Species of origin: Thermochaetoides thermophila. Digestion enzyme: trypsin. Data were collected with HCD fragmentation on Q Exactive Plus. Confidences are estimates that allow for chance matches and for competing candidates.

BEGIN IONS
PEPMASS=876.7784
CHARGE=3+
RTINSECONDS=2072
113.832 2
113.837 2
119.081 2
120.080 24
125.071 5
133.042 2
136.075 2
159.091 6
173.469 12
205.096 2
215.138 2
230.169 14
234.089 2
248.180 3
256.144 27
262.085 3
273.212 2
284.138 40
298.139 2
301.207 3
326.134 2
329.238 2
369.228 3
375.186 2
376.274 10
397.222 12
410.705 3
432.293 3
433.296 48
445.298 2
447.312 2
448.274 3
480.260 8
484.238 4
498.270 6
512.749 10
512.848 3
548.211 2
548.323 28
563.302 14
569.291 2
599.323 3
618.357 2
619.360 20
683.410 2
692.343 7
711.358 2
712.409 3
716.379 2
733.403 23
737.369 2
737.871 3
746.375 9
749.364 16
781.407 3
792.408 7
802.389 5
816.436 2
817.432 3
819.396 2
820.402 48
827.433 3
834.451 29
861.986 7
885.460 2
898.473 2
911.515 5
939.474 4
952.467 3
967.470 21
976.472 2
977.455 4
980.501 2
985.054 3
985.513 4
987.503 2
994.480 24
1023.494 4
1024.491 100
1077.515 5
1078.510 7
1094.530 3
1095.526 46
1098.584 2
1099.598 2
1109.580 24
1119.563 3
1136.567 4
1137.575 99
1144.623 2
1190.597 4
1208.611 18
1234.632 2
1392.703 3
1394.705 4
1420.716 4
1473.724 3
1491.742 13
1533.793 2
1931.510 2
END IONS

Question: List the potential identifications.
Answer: [+229.1629]-AFDEGAFGLPWLTC[+57.0215]TNADGK[+229.1629] [confident]

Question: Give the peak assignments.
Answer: 376.274: y1, 433.296: y2, 548.323: y3, 619.360: y4, 733.403: y5, 834.451: y6, 994.480: y7, 1095.526: y8, 1208.611: y9, 1491.742: y11, 746.375: y11^2+, 301.207: b1, 448.274: b2, 563.302: b3, 692.343: b4, 749.364: b5, 820.402: b6, 967.470: b7, 1024.491: b8, 1137.575: b9, 1234.632: b10, 1420.716: b11, 1533.793: b12, 716.379: y5-17, 816.436: y6-18, 976.472: y7-18, 977.455: y7-17, 1077.515: y8-18, 1078.510: y8-17, 1190.597: y9-18, 1473.724: y11-18, 737.369: y11-18^2+, 802.389: b6-18, 1119.563: b9-18, 273.212: a1, 792.408: a6, 939.474: a7, 1109.580: a9, 1392.703: a11, 205.096: internal-FG, 215.138: internal-LT, 234.089: internal-TC[+57.0215]-28, 256.144: internal-PW-28, 262.085: internal-TC[+57.0215], 284.138: internal-PW, 397.222: internal-LPW, 498.270: internal-PWLT, 120.080: immonium F, 133.042: immonium C(cam), 159.091: immonium W, 230.169: tag ion, 737.871: y11-18^2+ 13C

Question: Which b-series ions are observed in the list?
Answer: b1, b2, b3, b4, b5, b6, b7, b8, b9, b10, b11 and b12.

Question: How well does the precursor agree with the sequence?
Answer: The calculated m/z comes out at 876.7771, for an error of +1.4 ppm.

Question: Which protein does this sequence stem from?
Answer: Glutathione S-transferase kappa (CTHT_0002970, G0RZH4, Chaetomium thermophilum), residues 174 to 193.

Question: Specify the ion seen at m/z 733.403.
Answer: m/z 733.403 = y5; the last 5 residues (NADGK), charge 1+.